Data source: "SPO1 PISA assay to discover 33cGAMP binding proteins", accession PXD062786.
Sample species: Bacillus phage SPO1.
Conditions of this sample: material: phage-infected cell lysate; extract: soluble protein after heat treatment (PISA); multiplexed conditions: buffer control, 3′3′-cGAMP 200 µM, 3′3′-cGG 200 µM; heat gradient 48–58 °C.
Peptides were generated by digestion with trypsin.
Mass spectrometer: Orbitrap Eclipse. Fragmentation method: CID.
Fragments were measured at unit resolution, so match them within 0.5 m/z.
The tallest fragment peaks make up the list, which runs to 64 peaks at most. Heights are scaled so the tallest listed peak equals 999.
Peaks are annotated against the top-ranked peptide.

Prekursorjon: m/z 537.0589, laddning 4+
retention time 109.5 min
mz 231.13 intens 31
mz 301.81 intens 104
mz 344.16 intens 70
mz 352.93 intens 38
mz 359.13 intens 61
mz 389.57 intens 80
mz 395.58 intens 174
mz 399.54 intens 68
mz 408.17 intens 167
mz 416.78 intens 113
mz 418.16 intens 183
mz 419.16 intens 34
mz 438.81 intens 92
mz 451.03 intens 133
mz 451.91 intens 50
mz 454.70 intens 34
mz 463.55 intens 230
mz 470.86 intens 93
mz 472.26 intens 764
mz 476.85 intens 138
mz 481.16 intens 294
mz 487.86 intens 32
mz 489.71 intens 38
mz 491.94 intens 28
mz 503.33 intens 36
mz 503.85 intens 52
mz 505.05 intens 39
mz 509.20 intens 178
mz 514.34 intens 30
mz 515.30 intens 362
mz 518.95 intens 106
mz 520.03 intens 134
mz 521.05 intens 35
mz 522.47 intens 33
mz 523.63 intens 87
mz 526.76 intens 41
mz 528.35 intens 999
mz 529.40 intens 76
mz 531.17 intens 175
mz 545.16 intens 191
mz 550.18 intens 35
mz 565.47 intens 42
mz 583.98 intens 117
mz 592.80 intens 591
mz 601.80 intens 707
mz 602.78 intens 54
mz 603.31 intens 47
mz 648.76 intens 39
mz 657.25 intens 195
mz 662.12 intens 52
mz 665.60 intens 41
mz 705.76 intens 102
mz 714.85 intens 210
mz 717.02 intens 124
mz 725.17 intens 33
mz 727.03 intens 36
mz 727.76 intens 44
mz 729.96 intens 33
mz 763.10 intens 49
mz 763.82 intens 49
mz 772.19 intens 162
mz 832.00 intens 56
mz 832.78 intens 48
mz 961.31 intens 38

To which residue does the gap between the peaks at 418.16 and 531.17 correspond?
The gap equals 113.01 and corresponds to leucine or isoleucine (L/I), which has a residue mass of 113.08.

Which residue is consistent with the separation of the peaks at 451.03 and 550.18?
The distance between the peaks is 99.15, which fits the residue mass of valine (V), 99.07.

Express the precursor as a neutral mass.
2144.206 Da, i.e. (m/z − 1.00728) × 4.

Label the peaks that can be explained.
451.03 is y1 | 550.18 is y2 | 408.17 is y4++ | 528.35 is y6++ | 592.80 is y7++ | 395.58 is y7+++ | 657.25 is y8++ | 714.85 is y9++ | 476.85 is y9+++ | 772.19 is y10++ | 515.30 is y10+++ | 418.16 is b1 | 531.17 is b2 | 416.78 is b5++ | 961.31 is b6 | 481.16 is b6++ | 545.16 is b7++ | 601.80 is b8++ | 705.76 is y9-H2O++ | 472.26 is b6-H2O++ or y5++ | 419.16 is b1 isotope | 451.91 is y1 isotope

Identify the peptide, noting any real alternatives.
(tmtpro)-LLADDEQLQQHVK(tmtpro) 99%

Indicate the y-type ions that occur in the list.
y1, y2, y4, y6, y7, y8, y9 and y10.

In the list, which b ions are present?
b1, b2, b5, b6, b7 and b8.

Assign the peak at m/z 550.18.
You are looking at y2 at m/z 550.18, which corresponds to the last 2 residues (VK), charge 1+.

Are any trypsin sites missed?
No site was missed.